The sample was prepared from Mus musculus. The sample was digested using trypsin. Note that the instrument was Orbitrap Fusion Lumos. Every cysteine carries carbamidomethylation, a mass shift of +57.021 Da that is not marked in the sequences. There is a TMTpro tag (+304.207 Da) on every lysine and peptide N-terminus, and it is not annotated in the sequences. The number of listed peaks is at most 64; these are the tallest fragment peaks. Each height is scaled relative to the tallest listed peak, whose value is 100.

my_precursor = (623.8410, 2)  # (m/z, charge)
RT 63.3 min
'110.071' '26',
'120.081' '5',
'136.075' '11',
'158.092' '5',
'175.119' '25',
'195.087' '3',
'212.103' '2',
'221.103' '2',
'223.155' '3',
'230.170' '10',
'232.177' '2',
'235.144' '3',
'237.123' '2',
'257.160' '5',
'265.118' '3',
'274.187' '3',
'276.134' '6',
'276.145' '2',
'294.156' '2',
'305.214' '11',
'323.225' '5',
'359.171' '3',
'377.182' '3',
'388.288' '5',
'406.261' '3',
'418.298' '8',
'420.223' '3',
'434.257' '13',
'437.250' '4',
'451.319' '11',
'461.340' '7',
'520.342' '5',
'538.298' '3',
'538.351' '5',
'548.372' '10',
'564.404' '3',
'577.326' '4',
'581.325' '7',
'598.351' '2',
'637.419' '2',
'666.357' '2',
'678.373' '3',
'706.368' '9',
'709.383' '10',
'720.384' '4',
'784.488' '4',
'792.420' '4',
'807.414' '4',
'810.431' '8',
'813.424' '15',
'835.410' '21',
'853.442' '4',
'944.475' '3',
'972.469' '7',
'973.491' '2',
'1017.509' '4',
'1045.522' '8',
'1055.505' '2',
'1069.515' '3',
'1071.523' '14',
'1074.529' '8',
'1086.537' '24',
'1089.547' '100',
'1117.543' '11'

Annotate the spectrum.
175.119 → y1
274.187 → y2
437.250 → y3
538.298 → y4
666.357 → y5
813.424 → y6
434.257 → b1
581.325 → b2
709.383 → b3
810.431 → b4
973.491 → b5
158.092 → y1-NH3
257.160 → y2-NH3
420.223 → y3-NH3
792.420 → b4-H2O
406.261 → a1
359.171 → FQT-H2O internal
377.182 → FQT internal
120.081 → immonium F
136.075 → immonium Y
305.214 → cleaved tag

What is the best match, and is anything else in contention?
EFQTYVR
Match confidence: 0.99

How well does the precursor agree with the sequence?
The calculated value is m/z 623.8412, and the resulting error is -0.3 ppm.

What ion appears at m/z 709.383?
The identity of the m/z 709.383 peak is b3: the first 3 residues (EFQ), charge 1+.

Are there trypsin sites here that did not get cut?
Missed cleavages: none.

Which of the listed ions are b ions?
b1, b2, b3, b4 and b5.